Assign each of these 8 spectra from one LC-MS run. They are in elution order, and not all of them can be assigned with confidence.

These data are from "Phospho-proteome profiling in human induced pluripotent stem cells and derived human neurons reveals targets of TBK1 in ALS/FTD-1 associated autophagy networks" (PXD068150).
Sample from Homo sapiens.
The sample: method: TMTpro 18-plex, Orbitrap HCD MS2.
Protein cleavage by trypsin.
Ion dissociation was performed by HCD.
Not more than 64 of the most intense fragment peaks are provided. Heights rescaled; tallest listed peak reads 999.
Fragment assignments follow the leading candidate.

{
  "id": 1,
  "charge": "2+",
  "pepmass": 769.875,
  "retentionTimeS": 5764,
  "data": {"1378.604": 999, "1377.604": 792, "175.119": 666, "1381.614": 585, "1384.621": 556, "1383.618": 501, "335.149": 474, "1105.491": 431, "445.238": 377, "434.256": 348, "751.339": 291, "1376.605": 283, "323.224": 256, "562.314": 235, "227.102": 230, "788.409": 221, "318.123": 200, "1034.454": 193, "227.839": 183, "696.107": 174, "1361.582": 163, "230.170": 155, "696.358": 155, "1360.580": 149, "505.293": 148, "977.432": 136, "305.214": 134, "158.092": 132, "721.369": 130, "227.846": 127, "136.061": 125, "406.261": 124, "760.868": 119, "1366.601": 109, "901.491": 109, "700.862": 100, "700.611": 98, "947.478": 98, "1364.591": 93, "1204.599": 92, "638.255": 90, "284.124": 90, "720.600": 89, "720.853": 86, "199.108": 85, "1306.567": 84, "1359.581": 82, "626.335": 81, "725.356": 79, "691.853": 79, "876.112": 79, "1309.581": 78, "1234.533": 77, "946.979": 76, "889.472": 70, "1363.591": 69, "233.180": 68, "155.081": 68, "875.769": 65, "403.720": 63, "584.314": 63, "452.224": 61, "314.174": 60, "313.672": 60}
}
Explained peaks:
y1 +R 175.119
y2 +C(+57.02) 335.149
y5 +SSE 638.255
y6 +L 751.339
y8 +PE 977.432
y9 +G 1034.454
y10 +A 1105.491
b1 +(+304.21)-E 434.256
b2 +A 505.293
b3 +G 562.314
b5 +PE 788.409
b6 +L 901.491
b9 +SSE 1204.599
y1-NH3 158.092
y2-NH3 318.123
a1 406.261
parent-H2O^2 760.868
int GPE 284.124
cleaved tag 305.214
Suggested sequence: (+304.21)-EAGPELSSEC(+57.02)R
Certainty: 99%
Formula: C56[13C]7H104N16[15N]2O24S
Monoisotopic mass: 1537.7367 Da
Cleavages seen: 7 of 10

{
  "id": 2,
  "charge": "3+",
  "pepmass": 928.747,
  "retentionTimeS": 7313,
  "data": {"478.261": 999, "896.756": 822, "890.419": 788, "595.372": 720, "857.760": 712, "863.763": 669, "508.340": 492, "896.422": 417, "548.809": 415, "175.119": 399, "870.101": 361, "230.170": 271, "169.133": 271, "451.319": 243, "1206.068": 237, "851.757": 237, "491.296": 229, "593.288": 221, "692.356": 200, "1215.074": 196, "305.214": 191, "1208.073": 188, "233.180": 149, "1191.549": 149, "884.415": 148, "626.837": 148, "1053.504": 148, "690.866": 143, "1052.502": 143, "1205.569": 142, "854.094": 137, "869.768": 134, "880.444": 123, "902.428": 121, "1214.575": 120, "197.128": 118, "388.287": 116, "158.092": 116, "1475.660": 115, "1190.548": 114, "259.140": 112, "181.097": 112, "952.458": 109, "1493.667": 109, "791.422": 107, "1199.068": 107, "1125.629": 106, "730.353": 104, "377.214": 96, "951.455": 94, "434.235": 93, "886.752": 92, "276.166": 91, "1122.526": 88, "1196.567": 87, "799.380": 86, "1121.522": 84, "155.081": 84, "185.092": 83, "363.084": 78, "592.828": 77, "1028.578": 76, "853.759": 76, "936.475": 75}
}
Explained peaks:
y1 +R 175.119
y2 +T 276.166
y3 +T 377.214
y4 +T 478.261
y5 +D 593.288
y6 +V 692.356
y7 +V 791.422
y8 +C(+57.02) 951.455
y9 +T 1052.502
b3^2 +(+304.21)-K(+304.21)ED 491.296
b4^2 +D 548.809
y1-NH3 158.092
y2-NH3 259.140
y10-H3PO4 1121.522
b6-H3PO4^2 626.837
b7-H3PO4^2 690.866
cleaved tag 305.214
y8+i 952.458
y9+i 1053.504
y10-H3PO4+i 1122.526
Suggested sequence: (+304.21)-K(+304.21)EDDSS(+79.97)QSS(+79.97)TC(+57.02)VVDTTTR
Certainty: 50%
Could also be: (+304.21)-K(+304.21)EDDS(+79.97)SQSS(+79.97)TC(+57.02)VVDTTTR (30%); (+304.21)-K(+304.21)EDDSS(+79.97)QS(+79.97)STC(+57.02)VVDTTTR (10%); (+304.21)-K(+304.21)EDDS(+79.97)SQS(+79.97)STC(+57.02)VVDTTTR (5%)
These differ only in where the modification sits.

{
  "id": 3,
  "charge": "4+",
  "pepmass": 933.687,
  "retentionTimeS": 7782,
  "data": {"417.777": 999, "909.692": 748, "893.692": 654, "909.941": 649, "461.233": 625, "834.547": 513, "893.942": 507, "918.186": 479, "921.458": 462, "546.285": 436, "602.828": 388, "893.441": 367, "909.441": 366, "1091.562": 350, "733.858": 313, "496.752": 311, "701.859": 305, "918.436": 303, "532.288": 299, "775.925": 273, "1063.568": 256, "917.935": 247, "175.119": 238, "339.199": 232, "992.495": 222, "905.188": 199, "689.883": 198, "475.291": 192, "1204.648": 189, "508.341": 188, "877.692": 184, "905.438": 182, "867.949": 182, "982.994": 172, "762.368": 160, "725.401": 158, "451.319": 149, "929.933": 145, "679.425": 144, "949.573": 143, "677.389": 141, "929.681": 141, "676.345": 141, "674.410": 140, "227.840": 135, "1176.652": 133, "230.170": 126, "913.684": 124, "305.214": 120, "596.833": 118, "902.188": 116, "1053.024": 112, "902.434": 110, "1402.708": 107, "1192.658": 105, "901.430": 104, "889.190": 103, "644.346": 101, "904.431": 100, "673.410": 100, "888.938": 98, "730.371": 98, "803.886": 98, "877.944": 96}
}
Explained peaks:
y1 +R 175.119
y5 834.547
y5^2 417.777
b3 +(+304.21)-RTD 677.389
b3^2 339.199
b5 +ED 921.458
b5^2 461.233
b6 +A 992.495
b6^2 496.752
b7 +V 1091.562
b7^2 546.285
b8 +L 1204.648
b8^2 602.828
b9^2 +M(+15.99) 676.345
b10^2 +D 733.858
b11^2 +G 762.368
b5-NH3 904.431
b10-CH4SO 1402.708
a7 1063.568
a8 1176.652
cleaved tag 305.214
Suggested sequence: (+304.21)-RTDEDAVLM(+15.99)DGM(+15.99)TES(+79.97)DTASVNENGLGK(+304.21)R
Certainty: 35%
Could also be: (+304.21)-RTDEDAVLM(+15.99)DGM(+15.99)TESDTAS(+79.97)VNENGLGK(+304.21)R (25%); (+304.21)-RTDEDAVLM(+15.99)DGM(+15.99)TESDT(+79.97)ASVNENGLGK(+304.21)R (15%); (+304.21)-RTDEDAVLM(+15.99)DGM(+15.99)T(+79.97)ESDTASVNENGLGK(+304.21)R (15%)
These differ only in where the modification sits.

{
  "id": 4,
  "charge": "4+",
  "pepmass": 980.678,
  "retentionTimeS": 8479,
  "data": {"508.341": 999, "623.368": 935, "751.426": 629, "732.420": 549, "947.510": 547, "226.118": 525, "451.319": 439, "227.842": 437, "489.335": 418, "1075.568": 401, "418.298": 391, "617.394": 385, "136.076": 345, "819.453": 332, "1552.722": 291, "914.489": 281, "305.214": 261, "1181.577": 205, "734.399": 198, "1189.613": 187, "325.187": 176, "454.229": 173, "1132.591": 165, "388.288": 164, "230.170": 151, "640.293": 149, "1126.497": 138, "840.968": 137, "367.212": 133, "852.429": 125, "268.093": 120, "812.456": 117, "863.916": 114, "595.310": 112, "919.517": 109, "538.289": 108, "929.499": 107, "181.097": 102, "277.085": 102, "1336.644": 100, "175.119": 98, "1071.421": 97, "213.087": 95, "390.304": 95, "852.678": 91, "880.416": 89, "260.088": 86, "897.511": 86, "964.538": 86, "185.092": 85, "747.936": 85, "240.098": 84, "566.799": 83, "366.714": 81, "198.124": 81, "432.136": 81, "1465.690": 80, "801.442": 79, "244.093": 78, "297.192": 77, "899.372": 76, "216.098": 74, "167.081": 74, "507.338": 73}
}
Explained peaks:
y1 +K(+304.21) 451.319
y2 +G 508.341
y3 +D 623.368
y4 +Q 751.426
y5 +Y 914.489
b1 +(+304.21)-L 418.298
b2 +A 489.335
b3 +Q 617.394
b4 +D 732.420
b5 +S 819.453
b6 +Q 947.510
b7 +Q 1075.568
b8 +G 1132.591
b9 +G 1189.613
b10 +M(+15.99) 1336.644
b11 +E 1465.690
b12 +S 1552.722
y4-NH3 734.399
y4-H2O^2 367.212
b5-H2O 801.442
b6-H2O 929.499
a1 390.304
a6 919.517
int SP-H2O 167.081
int SP 185.092
int PQ-CO 198.124
int SQ 216.098
int PQ 226.118
int QD 244.093
int DSG 260.088
int M(+15.99)E 277.085
int PQV 325.187
int PQVE 454.229
int PQVEAD 640.293
immonium Y 136.076
cleaved tag 305.214
Suggested sequence: (+304.21)-LAQDSQQGGM(+15.99)ESPQVEADSGDGDSS(+79.97)EYQDGK(+304.21)
Certainty: 25%
Could also be: (+304.21)-LAQDSQQGGM(+15.99)ESPQVEADS(+79.97)GDGDSSEYQDGK(+304.21) (25%); (+304.21)-LAQDSQQGGM(+15.99)ESPQVEADSGDGDS(+79.97)SEYQDGK(+304.21) (25%); (+304.21)-LAQDSQQGGM(+15.99)ES(+79.97)PQVEADSGDGDSSEYQDGK(+304.21) (20%)
These differ only in where the modification sits.

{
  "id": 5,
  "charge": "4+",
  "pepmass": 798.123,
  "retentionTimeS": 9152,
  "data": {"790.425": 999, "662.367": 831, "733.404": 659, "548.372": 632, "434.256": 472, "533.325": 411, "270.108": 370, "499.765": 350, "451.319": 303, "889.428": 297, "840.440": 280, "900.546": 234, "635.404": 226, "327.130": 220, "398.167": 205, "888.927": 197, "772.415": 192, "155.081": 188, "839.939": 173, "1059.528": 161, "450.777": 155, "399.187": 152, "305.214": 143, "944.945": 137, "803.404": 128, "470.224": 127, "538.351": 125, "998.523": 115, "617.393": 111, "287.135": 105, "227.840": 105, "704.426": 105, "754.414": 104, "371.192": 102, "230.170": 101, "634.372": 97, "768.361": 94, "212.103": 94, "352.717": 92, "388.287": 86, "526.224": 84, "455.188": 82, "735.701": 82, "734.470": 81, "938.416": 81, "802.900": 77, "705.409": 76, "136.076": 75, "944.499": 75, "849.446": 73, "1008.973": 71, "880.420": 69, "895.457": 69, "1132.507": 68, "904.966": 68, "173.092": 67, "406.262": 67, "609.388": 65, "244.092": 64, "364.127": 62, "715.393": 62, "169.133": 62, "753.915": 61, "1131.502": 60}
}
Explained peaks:
y1 +K(+304.21) 451.319
y2 +P 548.372
y3 +S 635.404
b1 +(+304.21)-E 434.256
b2 +V 533.325
b3 +E 662.367
b4 +A 733.404
b5 +G 790.425
b7 +PG 944.499
b8 +D 1059.528
y3-H2O 617.393
y11-H3PO4^2 802.900
y13-H3PO4^2 888.927
b4-H2O 715.393
b5-H2O 772.415
a1 406.262
a3 634.372
a4 705.409
int GP 155.081
int GPG 212.103
int DQ 244.092
int PGD 270.108
int GPGD 327.130
int PGDQ 398.167
int PGDQQ 526.224
immonium Y 136.076
cleaved tag 305.214
y11-H3PO4^2+i 803.404
y13-H3PO4^2+i 889.428
Suggested sequence: (+304.21)-EVEAGPGDQQGDSYLRVS(+79.97)S(+79.97)DSPK(+304.21)
Certainty: 30%
Could also be: (+304.21)-EVEAGPGDQQGDS(+79.97)YLRVSS(+79.97)DSPK(+304.21) (20%); (+304.21)-EVEAGPGDQQGDS(+79.97)YLRVS(+79.97)SDSPK(+304.21) (15%); (+304.21)-EVEAGPGDQQGDSY(+79.97)LRVSS(+79.97)DSPK(+304.21) (5%)
These differ only in where the modification sits.

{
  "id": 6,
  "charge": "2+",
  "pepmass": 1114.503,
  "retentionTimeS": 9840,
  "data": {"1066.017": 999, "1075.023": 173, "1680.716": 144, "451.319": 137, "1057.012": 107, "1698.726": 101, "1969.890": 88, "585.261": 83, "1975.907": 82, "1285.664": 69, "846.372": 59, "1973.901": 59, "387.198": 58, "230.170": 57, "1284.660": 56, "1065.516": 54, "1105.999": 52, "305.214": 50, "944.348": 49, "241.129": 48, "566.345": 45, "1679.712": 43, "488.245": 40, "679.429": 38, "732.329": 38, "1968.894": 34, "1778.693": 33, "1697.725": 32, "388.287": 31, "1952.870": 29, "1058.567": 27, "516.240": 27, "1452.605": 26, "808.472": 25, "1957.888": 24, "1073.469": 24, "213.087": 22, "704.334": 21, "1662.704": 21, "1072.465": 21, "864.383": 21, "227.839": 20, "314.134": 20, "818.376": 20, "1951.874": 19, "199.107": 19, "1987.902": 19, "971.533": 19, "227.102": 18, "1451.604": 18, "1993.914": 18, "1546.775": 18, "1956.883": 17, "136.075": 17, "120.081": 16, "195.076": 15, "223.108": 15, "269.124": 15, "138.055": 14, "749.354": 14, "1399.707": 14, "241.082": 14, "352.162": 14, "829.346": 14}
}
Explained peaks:
y1 +K(+304.21) 451.319
y2 +D 566.345
y3 +L 679.429
y4 +E 808.472
y5 +Y 971.533
y6 +S 1058.567
y8 +PE 1284.660
b3 +(+42.01)-STR 387.198
b4 +E 516.240
b7 +S(+79.97)FN 944.348
b2-H2O 213.087
b5-H3PO4 585.261
b6-H3PO4 732.329
b7-H3PO4 846.372
b9-H3PO4 1072.465
b12-H3PO4 1451.604
b14-H3PO4 1679.712
a4 488.245
parent-H3PO4^2 1065.516
parent-NH3^2 1105.999
int PES 314.134
immonium F 120.081
immonium Y 136.075
cleaved tag 305.214
b9-H3PO4+i 1073.469
y8+i 1285.664
b12-H3PO4+i 1452.605
Suggested sequence: (+42.01)-STRES(+79.97)FNPESYELDK(+304.21)
Certainty: 98%
Formula: C87[13C]7H144N21[15N]2O37P
Monoisotopic mass: 2227.0007 Da
Cleavages seen: 9 of 14

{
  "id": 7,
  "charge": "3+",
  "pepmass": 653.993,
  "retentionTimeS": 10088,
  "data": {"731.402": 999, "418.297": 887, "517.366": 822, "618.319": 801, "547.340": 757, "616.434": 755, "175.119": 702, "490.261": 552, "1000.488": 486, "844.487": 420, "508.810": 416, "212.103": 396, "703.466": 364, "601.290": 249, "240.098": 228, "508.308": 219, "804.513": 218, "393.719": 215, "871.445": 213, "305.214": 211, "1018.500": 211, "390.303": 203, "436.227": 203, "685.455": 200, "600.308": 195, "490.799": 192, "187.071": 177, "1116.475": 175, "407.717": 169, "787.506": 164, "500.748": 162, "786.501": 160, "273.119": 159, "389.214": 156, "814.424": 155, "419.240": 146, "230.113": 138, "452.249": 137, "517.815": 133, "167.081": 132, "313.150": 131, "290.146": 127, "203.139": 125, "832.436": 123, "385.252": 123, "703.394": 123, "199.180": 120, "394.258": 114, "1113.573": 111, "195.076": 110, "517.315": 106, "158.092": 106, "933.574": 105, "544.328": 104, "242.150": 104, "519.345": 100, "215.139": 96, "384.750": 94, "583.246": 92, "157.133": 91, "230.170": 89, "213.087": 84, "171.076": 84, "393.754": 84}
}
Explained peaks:
y1 +R 175.119
y2 +D 290.146
y3 +V 389.214
y4 +T 490.261
y5 +Q 618.319
y6 +I 731.402
y7 +I 844.487
b1 +(+304.21)-L 418.297
b2 +E 547.340
b7 1116.475
y1-NH3 158.092
y2-NH3 273.119
y5-H2O 600.308
y5-NH3 601.290
b4-H3PO4 703.394
b5-H3PO4 832.436
b7-H3PO4 1018.500
a1 390.303
a2 519.345
int EG 187.071
int QT-H2O 212.103
int QT 230.113
int IQ 242.150
cleaved tag 305.214
Suggested sequence: (+304.21)-LESS(+79.97)EGEIIQTVDR
Certainty: 55%
Could also be: (+304.21)-LES(+79.97)SEGEIIQTVDR (45%)
These differ only in where the modification sits.

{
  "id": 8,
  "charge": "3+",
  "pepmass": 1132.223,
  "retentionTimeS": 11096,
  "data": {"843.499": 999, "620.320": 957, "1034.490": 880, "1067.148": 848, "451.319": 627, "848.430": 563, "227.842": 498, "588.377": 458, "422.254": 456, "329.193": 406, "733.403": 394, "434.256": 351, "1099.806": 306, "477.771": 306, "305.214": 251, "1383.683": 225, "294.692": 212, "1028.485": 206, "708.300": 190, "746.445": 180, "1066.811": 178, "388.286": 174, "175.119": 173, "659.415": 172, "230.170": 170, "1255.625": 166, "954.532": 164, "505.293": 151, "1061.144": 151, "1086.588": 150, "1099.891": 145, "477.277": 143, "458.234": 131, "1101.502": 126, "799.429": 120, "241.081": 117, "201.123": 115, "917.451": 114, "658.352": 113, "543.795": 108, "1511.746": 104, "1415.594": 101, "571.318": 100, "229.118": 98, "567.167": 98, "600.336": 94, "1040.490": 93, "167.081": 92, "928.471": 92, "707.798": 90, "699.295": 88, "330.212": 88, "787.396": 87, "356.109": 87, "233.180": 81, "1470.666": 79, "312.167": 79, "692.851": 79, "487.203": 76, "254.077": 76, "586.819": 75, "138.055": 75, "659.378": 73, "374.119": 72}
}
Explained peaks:
y1 +R 175.119
y3 +PG 329.193
y4 +E 458.234
y5 +L 571.318
y7 +EV 799.429
y8 +E 928.471
y12 1255.625
y16 1511.746
b11 1383.683
y3-NH3 312.167
b3-H2O 659.378
b10-H3PO4^2 586.819
cleaved tag 305.214
Suggested sequence: (+304.21)-RESAAS(+79.97)GLGGLLEEEGAGAGAAQEEVLEPGR
Certainty: 70%
Could also be: (+304.21)-RES(+79.97)AASGLGGLLEEEGAGAGAAQEEVLEPGR (20%)
These differ only in where the modification sits.